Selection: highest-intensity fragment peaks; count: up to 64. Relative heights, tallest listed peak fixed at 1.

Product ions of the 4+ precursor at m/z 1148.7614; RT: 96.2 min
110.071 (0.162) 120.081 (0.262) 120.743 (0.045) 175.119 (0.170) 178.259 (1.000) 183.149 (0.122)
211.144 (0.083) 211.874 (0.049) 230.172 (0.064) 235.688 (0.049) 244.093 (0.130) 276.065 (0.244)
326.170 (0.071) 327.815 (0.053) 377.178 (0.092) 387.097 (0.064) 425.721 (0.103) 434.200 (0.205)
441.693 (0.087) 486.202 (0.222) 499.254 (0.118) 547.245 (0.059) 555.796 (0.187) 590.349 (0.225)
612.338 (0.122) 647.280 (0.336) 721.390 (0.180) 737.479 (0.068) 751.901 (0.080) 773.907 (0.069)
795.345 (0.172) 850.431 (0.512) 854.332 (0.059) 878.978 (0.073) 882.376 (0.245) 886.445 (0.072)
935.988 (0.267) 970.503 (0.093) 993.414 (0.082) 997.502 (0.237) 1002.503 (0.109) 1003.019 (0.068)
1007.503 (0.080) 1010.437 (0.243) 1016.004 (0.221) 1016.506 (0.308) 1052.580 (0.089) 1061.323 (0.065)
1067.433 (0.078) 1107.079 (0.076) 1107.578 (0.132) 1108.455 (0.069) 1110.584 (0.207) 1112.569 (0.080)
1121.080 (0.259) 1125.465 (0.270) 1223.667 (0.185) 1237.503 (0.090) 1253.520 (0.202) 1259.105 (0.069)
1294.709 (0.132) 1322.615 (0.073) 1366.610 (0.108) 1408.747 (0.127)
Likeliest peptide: [+304.2071]-EGVMEFLLANHPLDC[+57.0215]PIC[+57.0215]DQGGEC[+57.0215]DLQDQSM[+15.9949]MFGSDR [tentative, 55%]; alternatively [+304.2071]-EGVMEFLLANHPLDC[+57.0215]PIC[+57.0215]DQGGEC[+57.0215]DLQDQSMM[+15.9949]FGSDR [doubtful, 35%]
The site of the modification is ambiguous.
Source protein: NADH-ubiquinone oxidoreductase 75 kDa subunit, mitochondrial (Ndufs1, Q91VD9)
Explained peaks under the best match:
  850.431 b5+
  1016.506 b15++ isotope
  1125.465 y10-CH4SO+
  935.988 b14++
  120.081 immonium F
  1121.080 b17++
  882.376 y8-CH4SO+
  1010.437 y9-CH4SO+
  997.502 b6+
  590.349 b3+
  486.202 int(PLDC[+57.0215])
  1016.004 b15++
  1110.584 b7+
  434.200 y4+
  1253.520 y11-CH4SO+
  1223.667 b8+
  721.390 b4+
  795.345 y7-CH4SO+
  175.119 y1+
  110.071 immonium H
  1294.709 b9+
  244.093 int(GGE)
  1408.747 b10+
  1366.610 y12-CH4SO+
  377.178 y3+
  1112.569 b17-NH3++
  326.170 int(PLD)

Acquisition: Material from Mus musculus was analysed. Sample conditions: material: heart. Enzymatic digestion was performed using trypsin. The spectra come from Orbitrap Fusion Lumos, and fragmentation was by HCD.